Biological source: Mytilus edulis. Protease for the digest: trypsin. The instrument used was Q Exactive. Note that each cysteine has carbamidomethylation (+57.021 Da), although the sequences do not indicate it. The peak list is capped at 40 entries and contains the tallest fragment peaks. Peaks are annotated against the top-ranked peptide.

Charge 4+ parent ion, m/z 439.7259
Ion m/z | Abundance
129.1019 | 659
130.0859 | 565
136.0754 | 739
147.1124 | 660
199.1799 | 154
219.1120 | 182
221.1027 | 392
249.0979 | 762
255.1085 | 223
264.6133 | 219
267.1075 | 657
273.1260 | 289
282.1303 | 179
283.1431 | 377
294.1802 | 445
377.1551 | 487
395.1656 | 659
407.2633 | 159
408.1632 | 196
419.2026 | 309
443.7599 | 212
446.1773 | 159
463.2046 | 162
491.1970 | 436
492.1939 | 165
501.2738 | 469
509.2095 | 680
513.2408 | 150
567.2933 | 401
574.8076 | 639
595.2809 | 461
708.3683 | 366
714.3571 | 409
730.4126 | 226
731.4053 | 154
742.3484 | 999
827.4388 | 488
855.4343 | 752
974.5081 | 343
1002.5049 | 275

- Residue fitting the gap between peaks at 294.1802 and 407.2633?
  The spacing comes out at 113.0831. That corresponds to leucine or isoleucine (L/I), residue mass 113.0841.

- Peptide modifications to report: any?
  No, there is none to report.

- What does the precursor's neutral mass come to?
  Using (m/z − 1.00728) × 4, the mass is 1754.874 Da.

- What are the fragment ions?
  147.1124 is y1 +K, 294.1802 is y2 +F, 407.2633 is y3 +L, 730.4126 is y6 +PPE, 443.7599 is y7++ +R, 501.2738 is y8++ +D, 574.8076 is y9++ +F, 267.1075 is b2 +EH, 395.1656 is b3 +Q, 509.2095 is b4 +N, 255.1085 is b4++, 129.1019 is y1-H2O, 130.0859 is y1-NH3, 249.0979 is b2-H2O, 377.1551 is b3-H2O, 491.1970 is b4-H2O, 419.2026 is internal FDR

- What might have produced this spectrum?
    EHQNVFDRPPELFK (prob. 99%)